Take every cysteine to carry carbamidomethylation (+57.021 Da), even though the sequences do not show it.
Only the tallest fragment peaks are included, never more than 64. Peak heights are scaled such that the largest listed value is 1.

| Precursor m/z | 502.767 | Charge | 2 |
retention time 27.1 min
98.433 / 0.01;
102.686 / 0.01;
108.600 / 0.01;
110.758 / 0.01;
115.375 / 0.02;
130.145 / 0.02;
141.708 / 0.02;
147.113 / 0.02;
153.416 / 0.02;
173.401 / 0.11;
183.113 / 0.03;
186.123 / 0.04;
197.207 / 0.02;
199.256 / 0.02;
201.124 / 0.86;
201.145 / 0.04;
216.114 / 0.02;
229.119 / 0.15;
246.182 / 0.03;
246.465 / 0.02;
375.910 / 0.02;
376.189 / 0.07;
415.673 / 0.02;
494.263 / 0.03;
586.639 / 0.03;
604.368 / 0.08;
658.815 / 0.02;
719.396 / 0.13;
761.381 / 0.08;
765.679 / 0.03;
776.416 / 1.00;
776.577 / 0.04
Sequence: IDESIVSNK
Match probability: 45%
Neutral mass: 1003.519 Da
Peak labels:
y1: 147.11
a2: 201.12
b2: 229.12
prec-NH3++: 494.26
y7: 776.42

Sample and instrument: Sample organism: Ferrimicrobium acidiphilum DSM 19497. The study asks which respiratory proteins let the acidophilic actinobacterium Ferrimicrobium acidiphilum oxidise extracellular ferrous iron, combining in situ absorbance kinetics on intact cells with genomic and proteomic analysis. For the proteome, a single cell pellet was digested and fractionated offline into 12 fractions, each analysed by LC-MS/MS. Recorded for this sample: run type: fraction series; strain: DSM 19497; material: cells; fraction: basic reverse phase fraction 04. The peptides result from digestion with trypsin. The instrument was Orbitrap Fusion, and the fragmentation method was HCD.